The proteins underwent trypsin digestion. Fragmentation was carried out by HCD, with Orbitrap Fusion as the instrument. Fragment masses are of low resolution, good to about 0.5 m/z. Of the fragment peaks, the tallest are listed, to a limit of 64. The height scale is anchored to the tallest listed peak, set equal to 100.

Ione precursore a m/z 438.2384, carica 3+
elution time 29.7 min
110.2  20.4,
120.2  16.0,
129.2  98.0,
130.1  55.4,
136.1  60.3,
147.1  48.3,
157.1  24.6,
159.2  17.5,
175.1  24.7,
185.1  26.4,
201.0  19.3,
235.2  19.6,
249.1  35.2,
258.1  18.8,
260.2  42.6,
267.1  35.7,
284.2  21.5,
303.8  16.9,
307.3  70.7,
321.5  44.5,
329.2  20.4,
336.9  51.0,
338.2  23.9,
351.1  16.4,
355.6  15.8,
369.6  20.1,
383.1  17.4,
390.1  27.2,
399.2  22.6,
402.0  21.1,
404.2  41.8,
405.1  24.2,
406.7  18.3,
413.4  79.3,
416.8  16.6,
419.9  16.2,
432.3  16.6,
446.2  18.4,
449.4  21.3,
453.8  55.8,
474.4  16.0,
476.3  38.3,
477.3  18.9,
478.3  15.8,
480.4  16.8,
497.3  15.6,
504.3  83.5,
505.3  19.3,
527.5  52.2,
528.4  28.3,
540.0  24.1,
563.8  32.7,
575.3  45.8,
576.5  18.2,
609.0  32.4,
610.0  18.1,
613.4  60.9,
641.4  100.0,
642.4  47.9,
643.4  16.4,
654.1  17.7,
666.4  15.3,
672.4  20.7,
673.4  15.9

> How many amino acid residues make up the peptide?
Residue count: 11.

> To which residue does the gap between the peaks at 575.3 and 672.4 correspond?
Here the gap is 97.1, a match for proline (P) with its residue mass of 97.1.

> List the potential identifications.
FRAEHPSVEIK (firm, 99%)

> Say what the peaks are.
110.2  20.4 imm. H,
120.2  16.0 ?,
129.2  98.0 ?,
130.1  55.4 ?,
136.1  60.3 ?,
147.1  48.3 y1,
157.1  24.6 ?,
159.2  17.5 ?,
175.1  24.7 ?,
185.1  26.4 ?,
201.0  19.3 ?,
235.2  19.6 ?,
249.1  35.2 ?,
258.1  18.8 ?,
260.2  42.6 y2,
267.1  35.7 ?,
284.2  21.5 ?,
303.8  16.9 ?,
307.3  70.7 ?,
321.5  44.5 b5^2,
329.2  20.4 ?,
336.9  51.0 y6^2,
338.2  23.9 ?,
351.1  16.4 ?,
355.6  15.8 ?,
369.6  20.1 b6^2,
383.1  17.4 ?,
390.1  27.2 ?,
399.2  22.6 ?,
402.0  21.1 ?,
404.2  41.8 ?,
405.1  24.2 ?,
406.7  18.3 ?,
413.4  79.3 b7^2,
416.8  16.6 ?,
419.9  16.2 ?,
432.3  16.6 p-H2O^3,
446.2  18.4 ?,
449.4  21.3 ?,
453.8  55.8 ?,
474.4  16.0 ?,
476.3  38.3 ?,
477.3  18.9 ?,
478.3  15.8 ?,
480.4  16.8 ?,
497.3  15.6 ?,
504.3  83.5 b4,
505.3  19.3 ?,
527.5  52.2 b9^2,
528.4  28.3 ?,
540.0  24.1 ?,
563.8  32.7 ?,
575.3  45.8 y5,
576.5  18.2 y5 isotope,
609.0  32.4 ?,
610.0  18.1 ?,
613.4  60.9 ?,
641.4  100.0 b5,
642.4  47.9 b5 isotope,
643.4  16.4 ?,
654.1  17.7 ?,
666.4  15.3 ?,
672.4  20.7 y6,
673.4  15.9 ?

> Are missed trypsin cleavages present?
1 (after R2).

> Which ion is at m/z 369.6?
The peak at m/z 369.6 is assigned to b6^2, which represents the first 6 residues (FRAEHP), charge 2+.

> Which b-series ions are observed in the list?
b4, b5, b6, b7 and b9.

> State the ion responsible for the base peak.
The ion at m/z 641.4 is b5, corresponding to the first 5 residues (FRAEH), charge 1+.